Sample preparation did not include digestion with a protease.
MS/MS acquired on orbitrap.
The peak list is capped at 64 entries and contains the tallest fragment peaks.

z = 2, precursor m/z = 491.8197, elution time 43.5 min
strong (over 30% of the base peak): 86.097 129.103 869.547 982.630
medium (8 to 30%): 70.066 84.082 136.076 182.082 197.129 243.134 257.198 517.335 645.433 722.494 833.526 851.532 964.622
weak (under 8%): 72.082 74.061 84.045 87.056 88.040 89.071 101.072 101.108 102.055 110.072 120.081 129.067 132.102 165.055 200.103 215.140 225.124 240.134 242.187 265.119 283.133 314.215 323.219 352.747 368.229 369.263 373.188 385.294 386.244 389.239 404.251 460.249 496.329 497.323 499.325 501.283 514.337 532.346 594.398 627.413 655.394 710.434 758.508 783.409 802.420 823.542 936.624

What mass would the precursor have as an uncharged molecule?
Result 981.625 Da; calc: (m/z − 1.00728) × 2.

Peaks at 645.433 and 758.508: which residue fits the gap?
The residue mass of leucine or isoleucine (L/I) is 113.084, which matches the gap of 113.075.

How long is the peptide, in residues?
Length: 8 residues.

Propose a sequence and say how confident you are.
[-17.0265]-QLLKKKEL
ID confidence: secure

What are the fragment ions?
132.102 y_1+; 389.239 y_3+; 517.335 y_4+; 645.433 y_5+; 323.219 y_5++; 758.508 y_6+; 225.124 b_2+; 594.398 b_5+; 722.494 b_6+; 851.532 b_7+; 243.134 y_2-H2O+; 499.325 y_4-H2O+; 314.215 y_5-H2O++; 352.747 b_6-H2O++; 833.526 b_7-H2O+; 84.045 a_1+; 197.129 a_2+; 823.542 a_7+; 982.630 precursor+; 385.294 KKK internal; 514.337 KKKE internal; 84.082 immonium K-NH3; 86.097 immonium L/I; 101.072 immonium Q; 101.108 immonium K; 102.055 immonium E

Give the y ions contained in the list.
y1, y3, y4, y5 and y6.